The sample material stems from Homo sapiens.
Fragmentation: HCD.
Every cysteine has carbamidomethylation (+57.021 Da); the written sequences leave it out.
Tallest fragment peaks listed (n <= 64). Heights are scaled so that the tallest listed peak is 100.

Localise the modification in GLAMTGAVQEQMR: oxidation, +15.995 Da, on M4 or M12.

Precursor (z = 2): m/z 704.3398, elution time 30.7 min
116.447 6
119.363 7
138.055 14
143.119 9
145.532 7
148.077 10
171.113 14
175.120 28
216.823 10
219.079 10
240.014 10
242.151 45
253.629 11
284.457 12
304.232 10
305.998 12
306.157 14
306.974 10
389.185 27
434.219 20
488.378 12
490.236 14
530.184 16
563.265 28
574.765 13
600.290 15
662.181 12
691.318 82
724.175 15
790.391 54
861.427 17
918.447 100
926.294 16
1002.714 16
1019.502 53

It is M4, and not M12, that fits y5 at 691.318, y6 at 790.391 and y8 at 918.447. The modification sits at M4, so the peptide is GLAM[Oxidation]TGAVQEQMR.

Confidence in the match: 0.99
Identified fragments:
  143.119 a2
  171.113 b2
  175.120 y1
  219.079 internal AM[Oxidation]
  242.151 b3
  306.157 y2
  389.185 b4
  434.219 y3
  490.236 b5
  563.265 y4
  574.765 y10-H2O++
  600.290 b7-H2O
  691.318 y5
  790.391 y6
  861.427 y7
  918.447 y8
  1019.502 y9